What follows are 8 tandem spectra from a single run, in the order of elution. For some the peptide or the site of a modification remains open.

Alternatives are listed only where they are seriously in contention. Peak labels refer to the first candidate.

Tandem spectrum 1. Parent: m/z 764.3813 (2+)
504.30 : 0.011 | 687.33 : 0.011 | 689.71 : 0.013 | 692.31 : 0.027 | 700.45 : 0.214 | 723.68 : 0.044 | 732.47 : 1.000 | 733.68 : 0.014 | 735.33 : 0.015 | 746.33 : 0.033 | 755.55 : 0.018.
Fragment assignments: nothing assigned
Putative peptide: (tmt)-NEQM(ox)M(ox)EQK(tmt)
Confidence in the match: toss-up, 60%

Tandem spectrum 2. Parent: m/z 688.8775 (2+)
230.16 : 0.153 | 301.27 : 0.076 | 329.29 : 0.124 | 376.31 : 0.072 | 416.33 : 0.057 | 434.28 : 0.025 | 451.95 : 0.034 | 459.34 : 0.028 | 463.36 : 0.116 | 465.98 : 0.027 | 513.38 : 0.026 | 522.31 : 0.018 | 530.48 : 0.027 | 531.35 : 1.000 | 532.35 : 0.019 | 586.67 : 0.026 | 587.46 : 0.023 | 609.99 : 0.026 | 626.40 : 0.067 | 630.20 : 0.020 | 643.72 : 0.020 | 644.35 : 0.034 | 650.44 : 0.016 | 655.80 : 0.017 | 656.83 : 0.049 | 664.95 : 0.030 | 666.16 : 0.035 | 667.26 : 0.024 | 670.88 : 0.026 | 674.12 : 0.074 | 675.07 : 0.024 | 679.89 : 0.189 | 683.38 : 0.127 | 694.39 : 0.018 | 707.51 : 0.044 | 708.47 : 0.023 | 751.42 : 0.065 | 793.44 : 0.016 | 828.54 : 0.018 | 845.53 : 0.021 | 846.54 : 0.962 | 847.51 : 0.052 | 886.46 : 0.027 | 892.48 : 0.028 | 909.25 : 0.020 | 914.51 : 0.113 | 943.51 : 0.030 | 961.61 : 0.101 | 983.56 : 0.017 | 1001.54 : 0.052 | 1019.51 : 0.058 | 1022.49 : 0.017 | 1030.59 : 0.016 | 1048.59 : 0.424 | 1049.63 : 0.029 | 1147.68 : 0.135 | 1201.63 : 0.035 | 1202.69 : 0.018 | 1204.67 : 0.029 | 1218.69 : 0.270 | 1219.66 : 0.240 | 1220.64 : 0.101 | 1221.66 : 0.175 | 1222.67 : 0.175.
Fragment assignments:
376.31 → y1+ +K(tmt)
463.36 → y2+ +S
626.40 → y3+ +Y
683.38 → y4+ +G
846.54 → y5+ +Y
961.61 → y6+ +D
1048.59 → y7+ +S
329.29 → b1+ +(tmt)-V
416.33 → b2+ +S
531.35 → b3+ +D
694.39 → b4+ +Y
751.42 → b5+ +G
914.51 → b6+ +Y
1001.54 → b7+ +S
828.54 → y5-H2O+
943.51 → y6-H2O+
1030.59 → y7-H2O+
513.38 → b3-H2O+
983.56 → b7-H2O+
301.27 → a1+
886.46 → a6+
679.89 → p-H2O++
532.35 → b3+ 13C
847.51 → y5+ 13C
1049.63 → y7+ 13C
Putative peptide: (tmt)-VSDYGYSK(tmt)
Confidence in the match: near certain, 99%
Modified residues: a TMT 6/10/11-plex tag on the N-terminus and a TMT 6/10/11-plex tag on K8
Share of listed intensity explained: 64%
Backbone bonds with an ion: 7 of 7
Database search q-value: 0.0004
Taxon: Homo sapiens

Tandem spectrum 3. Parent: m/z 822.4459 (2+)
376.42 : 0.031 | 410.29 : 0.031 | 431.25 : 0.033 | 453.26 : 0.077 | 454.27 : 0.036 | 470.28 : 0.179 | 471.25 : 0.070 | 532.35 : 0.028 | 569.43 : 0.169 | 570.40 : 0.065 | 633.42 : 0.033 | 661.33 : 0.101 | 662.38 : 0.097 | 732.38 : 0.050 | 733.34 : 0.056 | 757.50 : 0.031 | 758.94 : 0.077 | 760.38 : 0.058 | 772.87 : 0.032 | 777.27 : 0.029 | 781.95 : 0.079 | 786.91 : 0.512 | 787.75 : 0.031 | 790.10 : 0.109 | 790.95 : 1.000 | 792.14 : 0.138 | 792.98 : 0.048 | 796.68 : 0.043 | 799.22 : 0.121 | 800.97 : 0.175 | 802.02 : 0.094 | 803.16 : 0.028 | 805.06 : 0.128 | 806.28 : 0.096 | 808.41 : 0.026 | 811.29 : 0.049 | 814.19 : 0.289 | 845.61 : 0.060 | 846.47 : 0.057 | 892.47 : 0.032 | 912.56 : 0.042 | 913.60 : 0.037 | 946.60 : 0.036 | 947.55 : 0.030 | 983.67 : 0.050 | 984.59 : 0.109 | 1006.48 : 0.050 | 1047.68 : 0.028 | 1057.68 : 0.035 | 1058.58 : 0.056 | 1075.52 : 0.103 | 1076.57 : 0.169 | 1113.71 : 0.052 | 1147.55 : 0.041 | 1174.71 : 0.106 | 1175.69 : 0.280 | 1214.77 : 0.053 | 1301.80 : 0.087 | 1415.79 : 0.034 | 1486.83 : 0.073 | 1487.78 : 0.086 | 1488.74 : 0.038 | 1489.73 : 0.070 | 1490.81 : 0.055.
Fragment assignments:
470.28 → y4+
569.43 → y5+ +V
799.22 → y7+ +TE
912.56 → y8+ +L
983.67 → y9+ +A
431.25 → b2+ +(tmt)-NS
532.35 → b3+ +T
661.33 → b4+ +E
732.38 → b5+ +A
845.61 → b6+ +L
946.60 → b7+ +T
1075.52 → b8+ +E
1174.71 → b9+ +V
453.26 → y4-NH3+
1057.68 → b8-H2O+
1058.58 → b8-NH3+
633.42 → a4+
471.25 → y4+ 13C
570.40 → y5+ 13C
Putative peptide: (tmt)-NSTEALTEVPPTR
Confidence in the match: near certain, 99%
Modified residues: a TMT 6/10/11-plex tag on the N-terminus
Share of listed intensity explained: 23%
Backbone bonds with an ion: 8 of 12
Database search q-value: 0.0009
Taxon: Homo sapiens

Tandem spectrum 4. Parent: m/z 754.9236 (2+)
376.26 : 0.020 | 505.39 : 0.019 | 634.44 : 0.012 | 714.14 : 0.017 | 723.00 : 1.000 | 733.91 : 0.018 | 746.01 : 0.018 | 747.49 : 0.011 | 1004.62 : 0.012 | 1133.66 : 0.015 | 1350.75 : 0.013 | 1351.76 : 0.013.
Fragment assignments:
376.26 → y1+ +K(tmt)
505.39 → y2+ +E
1004.62 → b7+
1133.66 → b8+ +E
Putative peptide: (tmt)-GLM(ox)SQLEEK(tmt)
Confidence in the match: very likely, 90%
Modified residues: a TMT 6/10/11-plex tag on the N-terminus, oxidation on M3 and a TMT 6/10/11-plex tag on K9
Share of listed intensity explained: 6%
Backbone bonds with an ion: 2 of 8
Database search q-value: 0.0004
Taxon: Homo sapiens

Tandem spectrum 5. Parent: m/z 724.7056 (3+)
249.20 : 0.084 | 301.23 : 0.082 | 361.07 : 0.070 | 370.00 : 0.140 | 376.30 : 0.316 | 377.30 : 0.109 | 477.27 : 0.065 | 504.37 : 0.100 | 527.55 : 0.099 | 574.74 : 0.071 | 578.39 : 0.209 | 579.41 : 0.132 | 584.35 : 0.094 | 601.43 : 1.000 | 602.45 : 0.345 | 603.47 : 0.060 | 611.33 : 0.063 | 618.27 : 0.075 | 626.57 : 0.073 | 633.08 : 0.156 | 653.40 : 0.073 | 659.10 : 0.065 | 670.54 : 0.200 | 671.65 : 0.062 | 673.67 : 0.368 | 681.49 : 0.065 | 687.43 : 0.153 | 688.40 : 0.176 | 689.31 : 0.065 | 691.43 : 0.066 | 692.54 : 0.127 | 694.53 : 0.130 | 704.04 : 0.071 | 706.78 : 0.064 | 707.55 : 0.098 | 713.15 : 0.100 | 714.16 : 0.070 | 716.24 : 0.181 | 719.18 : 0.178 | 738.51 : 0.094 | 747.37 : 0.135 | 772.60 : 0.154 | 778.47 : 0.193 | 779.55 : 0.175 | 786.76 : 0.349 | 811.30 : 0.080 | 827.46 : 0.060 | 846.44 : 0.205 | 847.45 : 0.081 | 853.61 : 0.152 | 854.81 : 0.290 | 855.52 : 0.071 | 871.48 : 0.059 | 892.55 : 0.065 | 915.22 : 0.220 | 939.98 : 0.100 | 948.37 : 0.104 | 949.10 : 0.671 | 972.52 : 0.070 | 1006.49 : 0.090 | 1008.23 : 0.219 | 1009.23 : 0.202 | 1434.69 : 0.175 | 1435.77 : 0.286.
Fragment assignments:
376.30 → y1+ +K(tmt)
504.37 → y2+ +Q
601.43 → y3+ +P
301.23 → y3++
738.51 → y4+ +H
370.00 → y4++
853.61 → y5+ +D
527.55 → y7++ +SI
618.27 → b4+
747.37 → b5+ +E
846.44 → b6+ +V
1006.49 → b7+ +C(cam)
1434.69 → b11+
786.76 → b12++ +H
377.30 → y1+ 13C
602.45 → y3+ 13C
847.45 → b6+ 13C
Putative peptide: (tmt)-DGSEEVC(cam)LSIDHPQK(tmt)
Confidence in the match: near certain, 99%
Modified residues: a TMT 6/10/11-plex tag on the N-terminus, carbamidomethylation on C7 and a TMT 6/10/11-plex tag on K15
Share of listed intensity explained: 36%
Backbone bonds with an ion: 10 of 14
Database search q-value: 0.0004
Taxon: Homo sapiens

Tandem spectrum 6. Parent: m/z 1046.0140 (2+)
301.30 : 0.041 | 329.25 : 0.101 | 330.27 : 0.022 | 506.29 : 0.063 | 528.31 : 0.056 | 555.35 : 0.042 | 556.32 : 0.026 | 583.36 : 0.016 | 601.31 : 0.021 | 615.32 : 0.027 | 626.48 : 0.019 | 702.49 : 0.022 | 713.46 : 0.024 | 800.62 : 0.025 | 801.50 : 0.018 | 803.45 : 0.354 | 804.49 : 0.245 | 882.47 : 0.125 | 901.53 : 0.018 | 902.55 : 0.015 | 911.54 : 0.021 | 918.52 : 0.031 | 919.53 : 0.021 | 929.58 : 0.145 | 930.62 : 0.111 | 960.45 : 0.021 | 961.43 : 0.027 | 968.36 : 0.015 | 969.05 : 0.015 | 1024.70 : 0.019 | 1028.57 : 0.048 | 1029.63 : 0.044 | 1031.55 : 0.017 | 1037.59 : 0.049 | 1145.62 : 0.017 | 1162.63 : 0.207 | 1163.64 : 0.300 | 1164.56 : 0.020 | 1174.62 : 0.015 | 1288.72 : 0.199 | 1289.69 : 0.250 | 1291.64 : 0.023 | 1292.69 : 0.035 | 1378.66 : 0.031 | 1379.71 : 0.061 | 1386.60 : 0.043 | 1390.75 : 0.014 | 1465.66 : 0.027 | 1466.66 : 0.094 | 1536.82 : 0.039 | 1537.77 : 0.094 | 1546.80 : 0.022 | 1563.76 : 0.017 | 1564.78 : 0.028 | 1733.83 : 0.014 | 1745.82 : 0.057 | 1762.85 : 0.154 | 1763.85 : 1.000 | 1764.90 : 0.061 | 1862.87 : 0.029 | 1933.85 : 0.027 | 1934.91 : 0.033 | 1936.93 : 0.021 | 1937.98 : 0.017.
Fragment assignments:
528.31 → y5+
615.32 → y6+ +S
702.49 → y7+ +S
803.45 → y8+ +T
918.52 → y9+ +D
1162.63 → y11+ +PF
1291.64 → y12+ +E
1378.66 → y13+ +S
1465.66 → y14+ +S
1536.82 → y15+ +A
1762.85 → y17+ +PE
329.25 → b1+ +(tmt)-V
555.35 → b3+ +PE
626.48 → b4+ +A
713.46 → b5+ +S
800.62 → b6+ +S
929.58 → b7+ +E
1288.72 → b10+ +PFD
1563.76 → b13+ +TSS
1745.82 → y17-NH3+
911.54 → b7-H2O+
1546.80 → b13-NH3+
301.30 → a1+
919.53 → y9+ 13C
930.62 → b7+ 13C
Putative peptide: (tmt)-VPEASSEPFDTSSPQAGR
Confidence in the match: near certain, 99%
Modified residues: a TMT 6/10/11-plex tag on the N-terminus
Share of listed intensity explained: 38%
Backbone bonds with an ion: 11 of 17
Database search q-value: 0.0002
Taxon: Homo sapiens

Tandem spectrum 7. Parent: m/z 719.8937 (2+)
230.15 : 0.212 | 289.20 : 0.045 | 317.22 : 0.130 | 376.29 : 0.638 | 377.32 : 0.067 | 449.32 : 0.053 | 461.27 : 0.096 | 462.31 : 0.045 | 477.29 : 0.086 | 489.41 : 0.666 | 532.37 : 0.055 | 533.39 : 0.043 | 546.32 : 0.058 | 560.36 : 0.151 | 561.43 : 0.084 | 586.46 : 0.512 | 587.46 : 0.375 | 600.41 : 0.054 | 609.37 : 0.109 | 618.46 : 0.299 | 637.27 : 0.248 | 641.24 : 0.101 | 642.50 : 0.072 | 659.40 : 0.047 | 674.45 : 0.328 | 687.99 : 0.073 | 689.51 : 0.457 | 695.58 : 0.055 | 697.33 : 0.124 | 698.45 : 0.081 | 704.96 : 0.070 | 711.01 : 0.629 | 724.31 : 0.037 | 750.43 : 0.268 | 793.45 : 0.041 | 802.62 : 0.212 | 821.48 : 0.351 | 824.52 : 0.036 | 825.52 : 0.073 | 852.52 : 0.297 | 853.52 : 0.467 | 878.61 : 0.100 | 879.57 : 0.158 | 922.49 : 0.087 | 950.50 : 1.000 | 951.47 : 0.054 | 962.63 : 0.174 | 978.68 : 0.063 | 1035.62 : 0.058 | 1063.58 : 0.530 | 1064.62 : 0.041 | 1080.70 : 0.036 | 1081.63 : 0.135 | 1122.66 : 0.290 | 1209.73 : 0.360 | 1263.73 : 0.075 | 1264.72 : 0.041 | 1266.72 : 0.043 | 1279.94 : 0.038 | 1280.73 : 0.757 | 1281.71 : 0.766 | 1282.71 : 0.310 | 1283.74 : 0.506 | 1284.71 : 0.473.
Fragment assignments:
376.29 → y1+ +K(tmt)
489.41 → y2+ +I
618.46 → y3+ +E
689.51 → y4+ +A
802.62 → y5+ +L
962.63 → y6+ +C(cam)
1122.66 → y7+ +C(cam)
317.22 → b1+ +(tmt)-S
477.29 → b2+ +C(cam)
637.27 → b3+ +C(cam)
750.43 → b4+ +L
821.48 → b5+ +A
950.50 → b6+ +E
1063.58 → b7+ +I
600.41 → y3-H2O+
289.20 → a1+
449.32 → a2+
609.37 → a3+
793.45 → a5+
922.49 → a6+
1035.62 → a7+
711.01 → p-H2O++
377.32 → y1+ 13C
951.47 → b6+ 13C
1064.62 → b7+ 13C
Putative peptide: (tmt)-SC(cam)C(cam)LAEIK(tmt)
Confidence in the match: near certain, 99%
Modified residues: a TMT 6/10/11-plex tag on the N-terminus, carbamidomethylation on C2, carbamidomethylation on C3 and a TMT 6/10/11-plex tag on K8
Share of listed intensity explained: 47%
Backbone bonds with an ion: 7 of 7
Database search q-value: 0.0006
Taxon: Homo sapiens

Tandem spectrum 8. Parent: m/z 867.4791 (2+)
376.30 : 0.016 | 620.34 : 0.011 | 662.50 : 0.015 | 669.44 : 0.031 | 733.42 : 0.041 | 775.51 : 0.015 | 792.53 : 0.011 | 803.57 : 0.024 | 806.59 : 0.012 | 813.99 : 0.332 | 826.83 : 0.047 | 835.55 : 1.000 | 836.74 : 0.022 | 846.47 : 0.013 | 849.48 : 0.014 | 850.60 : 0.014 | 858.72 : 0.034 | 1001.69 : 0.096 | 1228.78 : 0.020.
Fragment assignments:
376.30 → y1+ +K(tmt)
662.50 → y4+ +NTA
1001.69 → y7+ +PEI
1228.78 → y9+ +NL
620.34 → b3+ +(tmt)-M(ox)EN
733.42 → b4+ +L
858.72 → p-H2O++
Putative peptide: (tmt)-M(ox)ENLPEINTAK(tmt)
Confidence in the match: very likely, 90%
Modified residues: a TMT 6/10/11-plex tag on the N-terminus, oxidation on M1 and a TMT 6/10/11-plex tag on K11
Share of listed intensity explained: 13%
Backbone bonds with an ion: 5 of 10
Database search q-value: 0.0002
Taxon: Homo sapiens

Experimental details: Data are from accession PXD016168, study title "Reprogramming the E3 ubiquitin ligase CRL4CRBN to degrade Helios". The sample material stems from Homo sapiens. Sample details: run type: fraction series; strain: Jurkat; material: cells; health: T-cell acute lymphoblastic leukemia cell line; time: 4 hours; tmt channels: vehicle (DMSO) x3, ALV1 1 µM, ALV2 1 µM; fraction: 22. The digest was prepared with trypsin. Spectra from Orbitrap Fusion Lumos, fragmentation method CID. Fragments were measured at unit resolution, so match them within 0.5 m/z.